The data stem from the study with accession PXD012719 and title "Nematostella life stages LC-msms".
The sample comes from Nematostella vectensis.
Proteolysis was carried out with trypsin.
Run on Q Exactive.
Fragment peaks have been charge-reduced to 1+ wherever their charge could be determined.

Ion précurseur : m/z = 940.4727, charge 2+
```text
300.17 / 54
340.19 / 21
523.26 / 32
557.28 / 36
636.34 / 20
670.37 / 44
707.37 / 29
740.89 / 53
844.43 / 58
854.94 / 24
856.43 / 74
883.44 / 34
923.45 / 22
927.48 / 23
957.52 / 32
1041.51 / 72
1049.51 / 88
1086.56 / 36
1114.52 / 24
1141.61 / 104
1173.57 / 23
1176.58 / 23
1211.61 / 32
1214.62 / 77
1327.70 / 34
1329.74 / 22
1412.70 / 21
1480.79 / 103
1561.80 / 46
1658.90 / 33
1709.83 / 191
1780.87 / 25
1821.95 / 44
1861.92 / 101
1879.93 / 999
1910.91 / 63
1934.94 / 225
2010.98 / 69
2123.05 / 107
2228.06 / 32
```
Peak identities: 523.26 [y5], 636.34 [y6 +L], 707.37 [y7 +A], 844.43 [y8 +H], 957.52 [y9 +L], 1086.56 [y10 +E], 1214.62 [y11 +Q], 1327.70 [y12 +L], 1561.80 [y14 +SF], 854.94 [y15²⁺ +F], 1173.57 [b10], 1879.93 [p]
Peptide: GNFSFLQELHALTSGMK
Posterior probability: 90%
Calculated monoisotopic mass: 1878.9298 Da | Protein: Acyl-coenzyme A oxidase (NEMVEDRAFT_v1g170851, A7SI32) | Taxon: Nematostella vectensis